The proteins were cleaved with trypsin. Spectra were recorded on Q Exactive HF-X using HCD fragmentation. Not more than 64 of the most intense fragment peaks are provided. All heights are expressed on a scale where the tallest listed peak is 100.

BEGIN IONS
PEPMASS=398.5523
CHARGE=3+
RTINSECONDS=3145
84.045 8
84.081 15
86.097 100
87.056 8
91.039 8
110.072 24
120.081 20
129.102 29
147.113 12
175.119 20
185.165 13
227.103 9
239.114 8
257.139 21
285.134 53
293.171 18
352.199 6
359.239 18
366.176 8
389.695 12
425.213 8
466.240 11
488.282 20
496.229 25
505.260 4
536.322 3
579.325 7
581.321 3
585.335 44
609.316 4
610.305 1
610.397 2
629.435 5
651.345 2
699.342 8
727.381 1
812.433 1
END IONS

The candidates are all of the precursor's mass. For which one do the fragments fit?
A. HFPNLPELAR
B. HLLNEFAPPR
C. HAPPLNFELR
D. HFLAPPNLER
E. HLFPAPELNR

A, that is, HFPNLPELAR.

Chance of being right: 99%
Peaks accounted for: 84.05: imm. E-H2O, 86.10: imm. L/I, 87.06: imm. N, 110.07: imm. H, 120.08: imm. F, 175.12: y1, 227.10: int. PE, 257.14: a2, 285.13: b2, 293.17: y5^2+, 359.24: y3, 466.24: b8-NH3^2+, 488.28: y4, 496.23: b4, 581.32: a5, 585.34: y5, 609.32: b5